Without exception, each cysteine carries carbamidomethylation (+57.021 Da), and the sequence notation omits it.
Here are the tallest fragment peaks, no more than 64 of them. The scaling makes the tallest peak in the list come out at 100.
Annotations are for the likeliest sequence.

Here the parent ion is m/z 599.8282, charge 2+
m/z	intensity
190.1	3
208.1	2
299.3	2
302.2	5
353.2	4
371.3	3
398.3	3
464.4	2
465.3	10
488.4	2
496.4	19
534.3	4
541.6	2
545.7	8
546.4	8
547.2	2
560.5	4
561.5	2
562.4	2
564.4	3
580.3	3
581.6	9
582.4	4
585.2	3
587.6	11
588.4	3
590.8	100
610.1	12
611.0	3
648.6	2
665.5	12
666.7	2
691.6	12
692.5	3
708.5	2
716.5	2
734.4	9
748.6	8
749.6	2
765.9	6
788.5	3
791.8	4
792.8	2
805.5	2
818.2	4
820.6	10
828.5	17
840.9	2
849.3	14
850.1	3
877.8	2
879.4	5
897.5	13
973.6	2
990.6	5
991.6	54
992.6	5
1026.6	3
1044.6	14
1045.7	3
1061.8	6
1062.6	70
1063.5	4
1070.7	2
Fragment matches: 190.1 [b2-H2O], 302.2 [y2], 353.2 [b3-H2O], 371.3 [b3], 465.3 [y3], 496.4 [y7++], 534.3 [b4], 546.4 [y4-H2O], 564.4 [y4], 590.8 [prec-H2O++], 665.5 [y5], 716.5 [b6-H2O], 734.4 [b6], 828.5 [y6], 879.4 [b7-H2O], 897.5 [b7], 973.6 [y7-H2O], 991.6 [y7], 992.6 [y7 M+1], 1026.6 [b8-H2O], 1044.6 [b8], 1045.7 [b8 M+1], 1062.6 [y8], 1063.5 [y8 M+1]
Matches:
1. K[Label:13C(6)15N(2)]AYYTVYFK[Label:13C(6)15N(2)] 99%
Formula: C48[13C]12H83N7[15N]4O14
Calculated mass: 1197.6405 Da
Mass error: +1.1 ppm
Matched intensity: 68%
Backbone bonds with an ion: 8 of 8
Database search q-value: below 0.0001
Source protein: 65 kDa membrane protein (NWMN_1872, A6QIG2)
Position in protein: 325-333
Taxon: Staphylococcus aureus
Neutral mass: 1197.642 Da
Residues whose order the peaks leave open: none

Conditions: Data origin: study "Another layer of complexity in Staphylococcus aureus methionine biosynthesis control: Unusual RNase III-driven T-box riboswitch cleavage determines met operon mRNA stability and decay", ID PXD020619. The material is from Staphylococcus aureus subsp. aureus str. Newman. The peptides result from digestion with trypsin. These are CID spectra. Fragment tolerance: 0.5 m/z.